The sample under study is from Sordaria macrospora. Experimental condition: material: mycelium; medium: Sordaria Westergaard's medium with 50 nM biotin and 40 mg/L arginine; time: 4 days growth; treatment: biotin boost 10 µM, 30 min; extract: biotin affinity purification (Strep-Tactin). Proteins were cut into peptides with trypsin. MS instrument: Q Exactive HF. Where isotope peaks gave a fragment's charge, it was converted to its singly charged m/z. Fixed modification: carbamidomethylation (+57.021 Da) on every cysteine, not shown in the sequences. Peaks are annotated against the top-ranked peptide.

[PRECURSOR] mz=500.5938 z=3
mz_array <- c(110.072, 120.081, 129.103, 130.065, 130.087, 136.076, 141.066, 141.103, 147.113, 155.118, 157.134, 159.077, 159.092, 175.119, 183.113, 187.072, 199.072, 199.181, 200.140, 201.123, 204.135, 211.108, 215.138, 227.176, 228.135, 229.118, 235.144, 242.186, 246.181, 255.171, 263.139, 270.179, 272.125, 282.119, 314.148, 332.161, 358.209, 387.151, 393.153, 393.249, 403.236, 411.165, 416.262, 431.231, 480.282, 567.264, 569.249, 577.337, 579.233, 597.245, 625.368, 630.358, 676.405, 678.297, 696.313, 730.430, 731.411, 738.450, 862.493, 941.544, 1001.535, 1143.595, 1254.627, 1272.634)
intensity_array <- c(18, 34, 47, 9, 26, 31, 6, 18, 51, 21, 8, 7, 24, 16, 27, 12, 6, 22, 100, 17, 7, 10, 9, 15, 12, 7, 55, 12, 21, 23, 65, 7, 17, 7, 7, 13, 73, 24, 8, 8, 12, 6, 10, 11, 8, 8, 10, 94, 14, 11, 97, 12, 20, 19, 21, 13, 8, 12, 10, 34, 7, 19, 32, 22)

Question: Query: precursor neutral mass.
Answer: Subtract 1.00728 from the m/z and multiply the result by 3: 1498.760 Da.

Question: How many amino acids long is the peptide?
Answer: It has 13 residues.

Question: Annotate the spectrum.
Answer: 147.113 [y1 +K], 246.181 [y2 +V], 393.249 [y3 +F], 480.282 [y4 +S], 577.337 [y5 +P], 676.405 [y6 +V], 1143.595 [y10], 1272.634 [y11 +E], 228.135 [b2 +NI], 129.103 [y1-H2O], 130.087 [y1-NH3], 1254.627 [y11-H2O], 211.108 [b2-NH3], 200.140 [a2], 282.119 [int(GSH)], 314.148 [int(PSF-H2O)], 332.161 [int(PSF)], 411.165 [int(EGSH)], 431.231 [int(VPSF)], 110.072 [imm H], 120.081 [imm F], 159.092 [imm W]

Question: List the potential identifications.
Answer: {"NIEGSHWVPSFVK": "almost certain"}

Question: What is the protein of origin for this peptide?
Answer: Isoleucine--tRNA ligase, cytoplasmic (SMACR_07812, A0A8S8ZH26), residues 425 to 437.